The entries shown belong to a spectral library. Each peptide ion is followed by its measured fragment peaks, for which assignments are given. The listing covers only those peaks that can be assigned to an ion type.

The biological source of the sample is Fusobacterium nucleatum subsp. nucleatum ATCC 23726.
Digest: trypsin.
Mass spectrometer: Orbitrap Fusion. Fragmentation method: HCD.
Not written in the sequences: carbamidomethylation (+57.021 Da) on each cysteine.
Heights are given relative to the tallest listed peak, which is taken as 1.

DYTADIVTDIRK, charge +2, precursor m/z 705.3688
251.10 / 1.000 a2
416.30 / 0.718 y3
731.44 / 0.507 y6
959.55 / 0.373 y8
279.10 / 0.346 b2
288.12 / 0.336 int(TAD)
632.37 / 0.307 y5
844.53 / 0.303 y7
1030.59 / 0.296 y9
362.14 / 0.293 b3-H2O
136.08 / 0.214 Y immonium
380.15 / 0.205 b3
1131.64 / 0.202 y10
129.10 / 0.141 y1-H2O
201.12 / 0.115 int(VT)
433.17 / 0.112 b4-H2O
147.11 / 0.111 y1
173.09 / 0.105 int(TA)
270.11 / 0.105 int(TAD-H2O)
531.33 / 0.087 y4
548.20 / 0.087 b5-H2O
566.21 / 0.081 b5
Chance of being right: 99%

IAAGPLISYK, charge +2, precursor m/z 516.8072
157.13 / 1.000 a2
185.13 / 0.818 b2
397.21 / 0.506 y3
147.11 / 0.505 y1
848.49 / 0.479 y8
129.10 / 0.349 y1-H2O
919.53 / 0.331 y9
777.45 / 0.294 y7
510.29 / 0.288 y4
339.20 / 0.247 int(AGPL)
226.12 / 0.227 int(AGP)
720.43 / 0.215 y6
130.09 / 0.202 y1-NH3
268.17 / 0.192 int(GPL)
Chance of being right: 99%

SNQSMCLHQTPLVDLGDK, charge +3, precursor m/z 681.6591
856.48 / 1.000 y8
432.25 / 0.846 y4
547.27 / 0.605 y5
202.08 / 0.544 b2
319.16 / 0.476 y3
646.34 / 0.393 y6
957.53 / 0.343 y9
185.06 / 0.280 b2-NH3
262.14 / 0.269 y2
425.24 / 0.265 int(PLVD)
1222.65 / 0.241 y11
1068.56 / 0.220 y10-NH3
183.15 / 0.186 int(PL-CO)
1085.59 / 0.174 y10
266.13 / 0.169 int(HQ)
313.11 / 0.164 b3-NH3
612.33 / 0.156 y11++ 13C
211.14 / 0.152 int(PL)
611.83 / 0.145 y11++
243.11 / 0.142 int(NQ)
759.43 / 0.133 y7
912.94 / 0.122 y16-NH3++
367.17 / 0.121 int(HQT)
Chance of being right: 99%

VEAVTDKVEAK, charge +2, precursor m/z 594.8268
129.10 / 1.000 y1-H2O
229.12 / 0.680 b2
201.12 / 0.639 a2
300.16 / 0.510 b3
790.43 / 0.507 y7
147.11 / 0.423 y1
960.54 / 0.351 y9
130.09 / 0.248 y1-NH3
889.50 / 0.228 y8
574.36 / 0.171 y5
218.15 / 0.170 y2
536.29 / 0.152 y10-H2O++
743.40 / 0.152 b7
689.38 / 0.140 y6
200.14 / 0.099 y2-H2O
545.29 / 0.097 y10++
347.19 / 0.097 y3
1089.58 / 0.097 y10
345.18 / 0.093 int(TDK)
446.26 / 0.091 y4
444.25 / 0.090 int(VTDK)
201.09 / 0.087 int(EA)
480.77 / 0.081 y9++
Chance of being right: 99%